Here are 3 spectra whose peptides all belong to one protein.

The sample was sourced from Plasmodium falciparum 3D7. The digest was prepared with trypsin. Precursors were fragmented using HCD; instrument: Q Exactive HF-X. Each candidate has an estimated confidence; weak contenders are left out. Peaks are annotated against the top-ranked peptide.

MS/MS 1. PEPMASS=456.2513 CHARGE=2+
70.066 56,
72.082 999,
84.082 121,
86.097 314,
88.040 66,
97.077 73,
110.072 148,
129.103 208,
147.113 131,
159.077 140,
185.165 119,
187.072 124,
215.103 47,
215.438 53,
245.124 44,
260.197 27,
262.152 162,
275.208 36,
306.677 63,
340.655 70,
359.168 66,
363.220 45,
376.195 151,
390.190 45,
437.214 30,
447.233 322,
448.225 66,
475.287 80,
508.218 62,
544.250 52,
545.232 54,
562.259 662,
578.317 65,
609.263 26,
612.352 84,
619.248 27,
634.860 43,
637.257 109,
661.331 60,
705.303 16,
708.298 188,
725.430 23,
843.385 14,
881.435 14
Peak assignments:
| m/z | ion |
|---|---|
| 84.082 | Imm-K-17 |
| 86.097 | Imm-L/I |
| 110.072 | Imm-H |
| 129.103 | y1-18 |
| 147.113 | y1 |
| 159.077 | a2 |
| 187.072 | b2 |
| 260.197 | y2 |
| 306.677 | y5(2+) |
| 363.220 | y6(2+) |
| 437.214 | b4 |
| 475.287 | y4 |
| 612.352 | y5 |
| 725.430 | y6 |
Best match: GEIHSQIK, 0.99

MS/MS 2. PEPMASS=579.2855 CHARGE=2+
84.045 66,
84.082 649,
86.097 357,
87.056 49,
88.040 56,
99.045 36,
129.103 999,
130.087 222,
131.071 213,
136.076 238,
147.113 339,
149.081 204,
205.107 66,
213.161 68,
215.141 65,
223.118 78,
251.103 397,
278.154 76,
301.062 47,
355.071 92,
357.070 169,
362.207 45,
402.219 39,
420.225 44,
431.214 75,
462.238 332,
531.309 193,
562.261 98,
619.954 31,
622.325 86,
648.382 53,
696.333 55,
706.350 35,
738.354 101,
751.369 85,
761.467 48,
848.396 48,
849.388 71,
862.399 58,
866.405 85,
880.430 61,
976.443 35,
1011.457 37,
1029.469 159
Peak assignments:
| m/z | ion |
|---|---|
| 84.045 | Imm-E-18 |
| 84.082 | Imm-K-17 |
| 129.103 | y1-18 |
| 130.087 | y1-17 |
| 136.076 | Imm-Y |
| 147.113 | y1 |
| 278.154 | y2 |
| 402.219 | b3-18 |
| 420.225 | b3 |
| 462.238 | y4 |
| 696.333 | b5 |
| 738.354 | y6 |
| 848.396 | y7-18 |
| 849.388 | y7-17 |
| 862.399 | b7-18 |
| 866.405 | y7 |
| 880.430 | b7 |
| 1011.457 | b8 |
| 1029.469 | y8 |
Best match: KYQFEPSMK, 0.99

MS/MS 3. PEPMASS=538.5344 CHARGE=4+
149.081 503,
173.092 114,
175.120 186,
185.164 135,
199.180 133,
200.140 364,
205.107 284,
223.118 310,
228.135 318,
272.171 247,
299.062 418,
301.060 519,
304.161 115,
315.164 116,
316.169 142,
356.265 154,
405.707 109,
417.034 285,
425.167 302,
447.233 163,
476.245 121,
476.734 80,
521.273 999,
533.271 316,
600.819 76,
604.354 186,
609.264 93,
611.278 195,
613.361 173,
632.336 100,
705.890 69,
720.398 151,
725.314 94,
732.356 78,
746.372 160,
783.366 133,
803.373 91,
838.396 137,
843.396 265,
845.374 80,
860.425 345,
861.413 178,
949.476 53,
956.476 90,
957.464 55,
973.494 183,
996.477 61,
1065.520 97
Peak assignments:
| m/z | ion |
|---|---|
| 476.245 | b8(2+) |
| 533.271 | b9(2+) |
| 600.819 | y10(2+) |
| 611.278 | b5 |
| 632.336 | y5 |
| 725.314 | b6 |
| 746.372 | y6 |
| 838.396 | b7 |
| 843.396 | y7-17 |
| 860.425 | y7 |
| 956.476 | y8-17 |
| 973.494 | y8 |
| 1065.520 | b9 |
Best match: TKEDHNLINILNNENKNK, 0.99

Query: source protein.
Eukaryotic translation initiation factor 3 subunit D (PF3D7_1007900, Q8IJW4).

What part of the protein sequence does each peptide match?
KYQFEPSMK (34-42), TKEDHNLINILNNENKNK (227-244), GEIHSQIK (395-402).

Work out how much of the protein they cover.
Residue count: 35 covered of 543 total (6%).